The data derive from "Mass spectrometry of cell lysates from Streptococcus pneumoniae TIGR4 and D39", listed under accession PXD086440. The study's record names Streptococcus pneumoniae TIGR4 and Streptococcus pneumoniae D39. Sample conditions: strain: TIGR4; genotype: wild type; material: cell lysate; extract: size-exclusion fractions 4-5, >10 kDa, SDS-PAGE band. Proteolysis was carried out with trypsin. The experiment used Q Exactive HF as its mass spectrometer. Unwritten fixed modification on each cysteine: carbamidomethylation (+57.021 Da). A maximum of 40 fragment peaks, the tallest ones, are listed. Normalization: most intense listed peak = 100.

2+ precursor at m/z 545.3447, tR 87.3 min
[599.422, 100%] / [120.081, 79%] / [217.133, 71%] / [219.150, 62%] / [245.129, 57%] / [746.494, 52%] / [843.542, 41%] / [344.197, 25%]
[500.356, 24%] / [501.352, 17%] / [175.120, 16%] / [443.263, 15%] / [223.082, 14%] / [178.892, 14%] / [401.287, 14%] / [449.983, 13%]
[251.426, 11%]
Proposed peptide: FVPFVVILR, 0.99
Theoretical neutral mass: 1088.6746 Da
Precursor error: +0.2 ppm
Backbone bonds with an ion: 6 of 8
Protein match: PTS system glucose-specific EIICBA component (exp5, P35595)
Location: 184-192
Order not fixed by the main ion series: F1-V2
Labelled peaks: immonium F = 120.08, y1 = 175.12, int. PF-CO = 217.13, a2 = 219.15, int. PF = 245.13, b3 = 344.20, y3 = 401.29, int. VPFV = 443.26, y4 = 500.36, y5 = 599.42, y6 = 746.49, y7 = 843.54